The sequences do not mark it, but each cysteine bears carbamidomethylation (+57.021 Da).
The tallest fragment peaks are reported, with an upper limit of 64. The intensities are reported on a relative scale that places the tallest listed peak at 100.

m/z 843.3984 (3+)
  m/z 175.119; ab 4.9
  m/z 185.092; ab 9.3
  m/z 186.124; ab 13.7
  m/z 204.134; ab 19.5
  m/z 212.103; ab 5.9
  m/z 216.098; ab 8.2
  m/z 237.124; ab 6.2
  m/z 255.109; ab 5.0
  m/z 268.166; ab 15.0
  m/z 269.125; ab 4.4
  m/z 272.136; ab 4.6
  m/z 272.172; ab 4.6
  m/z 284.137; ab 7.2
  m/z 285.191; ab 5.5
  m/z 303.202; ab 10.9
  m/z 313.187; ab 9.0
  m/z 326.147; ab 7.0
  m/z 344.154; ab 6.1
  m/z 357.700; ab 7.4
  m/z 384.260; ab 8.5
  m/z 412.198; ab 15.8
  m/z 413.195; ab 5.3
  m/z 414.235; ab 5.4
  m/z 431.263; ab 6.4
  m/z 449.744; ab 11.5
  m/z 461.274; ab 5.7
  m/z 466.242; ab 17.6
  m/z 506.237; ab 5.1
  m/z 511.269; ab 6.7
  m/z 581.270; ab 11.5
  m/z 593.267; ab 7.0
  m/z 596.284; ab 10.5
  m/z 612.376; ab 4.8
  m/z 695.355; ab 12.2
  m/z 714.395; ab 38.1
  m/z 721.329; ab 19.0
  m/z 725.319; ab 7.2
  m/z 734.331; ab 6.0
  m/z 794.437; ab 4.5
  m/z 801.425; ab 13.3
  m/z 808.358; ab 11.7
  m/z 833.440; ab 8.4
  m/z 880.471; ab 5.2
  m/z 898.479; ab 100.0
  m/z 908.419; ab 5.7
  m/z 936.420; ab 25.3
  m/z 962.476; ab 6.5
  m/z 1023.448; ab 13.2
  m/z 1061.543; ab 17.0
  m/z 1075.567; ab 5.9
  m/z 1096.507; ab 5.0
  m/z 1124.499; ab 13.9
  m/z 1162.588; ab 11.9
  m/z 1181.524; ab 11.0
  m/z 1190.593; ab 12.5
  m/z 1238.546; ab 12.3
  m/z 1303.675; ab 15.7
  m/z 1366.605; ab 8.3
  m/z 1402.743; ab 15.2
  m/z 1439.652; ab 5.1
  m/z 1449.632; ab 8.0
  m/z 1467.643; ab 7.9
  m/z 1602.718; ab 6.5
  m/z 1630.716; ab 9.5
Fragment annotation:
y2 +GK	204.13
y3 +V	303.20
y4 +Q	431.26
y6 +PW	714.40
y6++	357.70
y7 +S	801.43
y8 +P	898.48
y8++	449.74
y9 +Y	1061.54
y10 +T	1162.59
b2 +DR	272.14
b4 +FS	506.24
b5 +S	593.27
b6 +Q	721.33
b7 +S	808.36
b8 +Q	936.42
b9 +S	1023.45
b10 +T	1124.50
b11 +G	1181.52
b12 +G	1238.55
b13 +Q	1366.61
b14 +T	1467.64
b14++	734.33
b15 +Y	1630.72
y2-H2O	186.12
y3-H2O	285.19
y4-NH3	414.24
y8-H2O	880.47
b2-NH3	255.11
b14-H2O	1449.63
b14-H2O++	725.32
a8	908.42
a10	1096.51
a14	1439.65
a15	1602.72
int. PS	185.09
int. SQ	216.10
int. QSQ-H2O	326.15
int. QSQ	344.15
int. PWQ	412.20
int. PWQV	511.27
int. PSPWQ	596.28
int. PSPWQV	695.36
Candidate peptides:
  DRFSSQSQSTGGQTYPSPWQVGK (prob. 99%)
Elemental formula: C109H162N32O38
Precursor error: +0.2 ppm
Bonds covered: 18 of 22
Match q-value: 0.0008
Stretches of unproven order: D1-R2, F3-S4, P18-W19, G22-K23

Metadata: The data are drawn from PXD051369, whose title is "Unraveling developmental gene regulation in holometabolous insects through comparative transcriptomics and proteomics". The origin of the sample is Bombyx mori. Sample details: material: whole animal; time: egg, freshly laid (white); stage: egg. Proteolysis was carried out with trypsin. Mass spectrometer Orbitrap Exploris 480, fragmentation HCD.